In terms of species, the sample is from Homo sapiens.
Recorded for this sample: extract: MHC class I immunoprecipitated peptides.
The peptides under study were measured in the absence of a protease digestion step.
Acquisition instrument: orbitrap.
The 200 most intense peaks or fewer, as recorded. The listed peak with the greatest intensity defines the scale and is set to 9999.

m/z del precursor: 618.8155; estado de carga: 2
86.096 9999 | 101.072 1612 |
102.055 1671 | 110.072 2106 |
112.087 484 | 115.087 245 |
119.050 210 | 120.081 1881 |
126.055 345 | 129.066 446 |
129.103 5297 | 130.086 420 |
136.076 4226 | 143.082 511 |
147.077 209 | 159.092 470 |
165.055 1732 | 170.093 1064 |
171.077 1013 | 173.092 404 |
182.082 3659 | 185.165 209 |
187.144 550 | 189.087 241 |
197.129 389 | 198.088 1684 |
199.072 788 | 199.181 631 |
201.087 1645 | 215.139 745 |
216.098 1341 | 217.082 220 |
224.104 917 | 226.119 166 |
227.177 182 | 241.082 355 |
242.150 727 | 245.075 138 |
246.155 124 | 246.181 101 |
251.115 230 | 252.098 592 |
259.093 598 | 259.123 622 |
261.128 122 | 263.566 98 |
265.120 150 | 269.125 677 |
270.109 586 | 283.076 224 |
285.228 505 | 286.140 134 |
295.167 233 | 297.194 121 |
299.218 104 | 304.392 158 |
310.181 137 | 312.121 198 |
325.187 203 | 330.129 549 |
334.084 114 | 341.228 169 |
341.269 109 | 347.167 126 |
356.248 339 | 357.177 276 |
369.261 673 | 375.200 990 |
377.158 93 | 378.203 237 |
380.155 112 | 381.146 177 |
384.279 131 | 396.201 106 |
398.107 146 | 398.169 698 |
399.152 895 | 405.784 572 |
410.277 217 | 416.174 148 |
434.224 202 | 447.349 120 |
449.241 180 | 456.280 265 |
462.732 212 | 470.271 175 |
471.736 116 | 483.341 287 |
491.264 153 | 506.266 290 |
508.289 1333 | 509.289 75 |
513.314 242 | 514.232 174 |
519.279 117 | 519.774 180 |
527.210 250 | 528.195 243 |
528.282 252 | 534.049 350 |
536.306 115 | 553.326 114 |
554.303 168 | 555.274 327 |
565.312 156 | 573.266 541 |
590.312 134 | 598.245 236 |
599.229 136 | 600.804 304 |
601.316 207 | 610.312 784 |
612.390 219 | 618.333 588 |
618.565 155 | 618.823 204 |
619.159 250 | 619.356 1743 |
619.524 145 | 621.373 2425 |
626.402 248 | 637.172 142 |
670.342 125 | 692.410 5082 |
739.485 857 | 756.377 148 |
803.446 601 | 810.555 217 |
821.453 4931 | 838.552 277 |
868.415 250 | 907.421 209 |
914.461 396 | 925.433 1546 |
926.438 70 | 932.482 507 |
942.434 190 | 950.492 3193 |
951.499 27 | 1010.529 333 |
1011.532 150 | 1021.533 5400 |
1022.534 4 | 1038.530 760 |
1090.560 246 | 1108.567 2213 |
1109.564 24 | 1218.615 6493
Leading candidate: QSAEEALRGLY (99%)
Modified residues: none | Share of listed intensity explained: 57% | Bonds covered: 9 of 10 | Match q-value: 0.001 | Precursor neutral mass: 1235.616 Da
Interpreted peaks: imm L/I = 86.096, a1+ = 101.072, imm E = 102.055, imm R-NH3 = 112.087, imm Y = 136.076, int. AE-CO = 173.092, y1+ = 182.082, b2-H2O+ = 198.088, b2-NH3+ = 199.072, int. AE = 201.087, b2+ = 216.098, int. EE-H2O = 241.082, int. EE = 259.093, b3-H2O+ = 269.125, b3-NH3+ = 270.109, y2+ = 295.167, int. AEE-H2O = 312.121, int. AEE = 330.129, int. ALR = 341.228, b4-H2O+ = 398.169, b4-NH3+ = 399.152, b4+ = 416.174, b8-H2O++ = 434.224, b9-H2O++ = 462.732, int. EALR = 470.271, b9++ = 471.736, y4-NH3+ = 491.264, y4+ = 508.289, y4+ M+1 = 509.289, b10-H2O++ = 519.279, b5-H2O+ = 527.210, b5-NH3+ = 528.195, b10++ = 528.282, b6-H2O+ = 598.245, b6-NH3+ = 599.229, y5+ = 621.373, y6+ = 692.410, y7-H2O+ = 803.446, y7+ = 821.453, b8-NH3+ = 868.415, b9-NH3+ = 925.433, b9-NH3+ M+1 = 926.438, y8-H2O+ = 932.482, y8+ = 950.492, y8+ M+1 = 951.499, y9+ = 1021.533, y9+ M+1 = 1022.534, b10-NH3+ = 1038.530, y10-H2O+ = 1090.560, y10+ = 1108.567, y10+ M+1 = 1109.564